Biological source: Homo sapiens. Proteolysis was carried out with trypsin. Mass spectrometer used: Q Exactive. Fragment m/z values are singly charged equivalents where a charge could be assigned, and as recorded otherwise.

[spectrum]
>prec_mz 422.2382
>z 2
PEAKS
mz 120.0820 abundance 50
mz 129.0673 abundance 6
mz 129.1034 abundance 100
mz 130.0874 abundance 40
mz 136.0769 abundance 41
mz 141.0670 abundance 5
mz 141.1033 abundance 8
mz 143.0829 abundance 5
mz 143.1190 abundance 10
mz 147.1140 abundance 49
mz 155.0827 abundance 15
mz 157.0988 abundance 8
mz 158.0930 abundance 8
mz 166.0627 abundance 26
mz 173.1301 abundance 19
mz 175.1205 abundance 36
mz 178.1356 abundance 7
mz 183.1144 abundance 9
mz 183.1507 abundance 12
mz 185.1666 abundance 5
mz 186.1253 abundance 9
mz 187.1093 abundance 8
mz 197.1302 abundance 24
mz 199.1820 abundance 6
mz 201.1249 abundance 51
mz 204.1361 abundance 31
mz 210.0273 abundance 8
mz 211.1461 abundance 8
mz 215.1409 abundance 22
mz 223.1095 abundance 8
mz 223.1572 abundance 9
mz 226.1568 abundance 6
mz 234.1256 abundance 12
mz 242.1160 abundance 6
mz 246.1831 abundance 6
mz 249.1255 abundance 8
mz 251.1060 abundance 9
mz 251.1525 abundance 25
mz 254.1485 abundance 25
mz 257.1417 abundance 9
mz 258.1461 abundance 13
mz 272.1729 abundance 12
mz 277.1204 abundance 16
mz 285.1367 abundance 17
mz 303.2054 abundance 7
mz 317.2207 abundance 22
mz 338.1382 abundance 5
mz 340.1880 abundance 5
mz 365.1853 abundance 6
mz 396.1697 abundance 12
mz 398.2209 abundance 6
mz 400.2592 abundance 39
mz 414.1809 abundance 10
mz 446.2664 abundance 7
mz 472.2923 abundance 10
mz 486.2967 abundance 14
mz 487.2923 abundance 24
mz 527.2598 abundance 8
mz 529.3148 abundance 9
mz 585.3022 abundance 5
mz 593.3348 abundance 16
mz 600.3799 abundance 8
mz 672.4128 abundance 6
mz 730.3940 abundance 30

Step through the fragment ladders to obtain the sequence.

Given a precursor m/z of 422.2382 and a charge of 2+, the neutral mass equals 842.462 Da.

Stepping through the y ions from the C-terminus, beginning from water plus a proton (19.018):
y1 147.1140: +128.0962 = K
y2 204.1361: +57.0221 = G
y3 317.2207: +113.0846 = L/I
y4 446.2664: +129.0457 = E
y5 593.3348: +147.0684 = F
y6 730.3940: +137.0592 = H
From the final y ion to the whole peptide (MH+): 113.08 = L/I

The b ions, taken from the N-terminus, build up from a proton (1.007):
b2 251.1525: +250.1452 = tentatively H + L/I, order unknown
b3 398.2209: +147.0684 = F

The matching sequence is IHFELGK, which has a calculated mass of 842.465 Da. Caveat: nothing in these steps tells L from I.

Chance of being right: 99%
Annotated peaks:
* 120.0820 = immonium F
* 129.1034 = y1-H2O
* 130.0874 = y1-NH3
* 147.1140 = y1
* 186.1253 = y2-H2O
* 187.1093 = y2-NH3
* 204.1361 = y2
* 223.1572 = a2
* 251.1525 = b2
* 317.2207 = y3
* 340.1880 = b6-H2O 2+
* 396.1697 = HFE-H2O internal
* 398.2209 = b3
* 414.1809 = HFE internal
* 446.2664 = y4
* 593.3348 = y5
* 730.3940 = y6